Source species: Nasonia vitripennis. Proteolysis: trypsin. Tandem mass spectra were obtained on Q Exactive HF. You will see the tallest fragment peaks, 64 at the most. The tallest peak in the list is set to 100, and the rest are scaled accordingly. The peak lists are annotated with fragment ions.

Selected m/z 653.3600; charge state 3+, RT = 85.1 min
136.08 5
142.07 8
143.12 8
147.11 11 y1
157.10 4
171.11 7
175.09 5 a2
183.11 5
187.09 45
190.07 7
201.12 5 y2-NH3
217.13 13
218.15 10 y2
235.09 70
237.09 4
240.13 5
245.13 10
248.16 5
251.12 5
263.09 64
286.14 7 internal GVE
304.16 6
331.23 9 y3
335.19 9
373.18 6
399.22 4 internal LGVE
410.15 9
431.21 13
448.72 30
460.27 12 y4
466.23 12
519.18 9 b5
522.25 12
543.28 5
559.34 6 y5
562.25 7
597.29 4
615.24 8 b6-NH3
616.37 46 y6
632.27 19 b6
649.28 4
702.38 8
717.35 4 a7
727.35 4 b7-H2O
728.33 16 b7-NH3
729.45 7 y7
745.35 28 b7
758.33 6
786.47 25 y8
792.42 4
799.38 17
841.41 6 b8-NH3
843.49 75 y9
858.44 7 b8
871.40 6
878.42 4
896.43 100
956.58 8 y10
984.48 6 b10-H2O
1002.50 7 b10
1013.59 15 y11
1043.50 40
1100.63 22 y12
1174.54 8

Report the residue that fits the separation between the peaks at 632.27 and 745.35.
The distance between the peaks is 113.08, which fits the residue mass of leucine or isoleucine (L/I), 113.08.

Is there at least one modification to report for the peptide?
No, none.

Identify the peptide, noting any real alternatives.
MANSDILISGLGGLGVEIAK, 0.99
Another precursor seems to contribute: MMFPFWMSTK, charge 2, m/z 653.29; its peaks: y2 248.16, b2 263.09, y3 335.19, b3 410.15, y4 466.23, y6 799.38, y7 896.43, y8 1043.50, y9 1174.54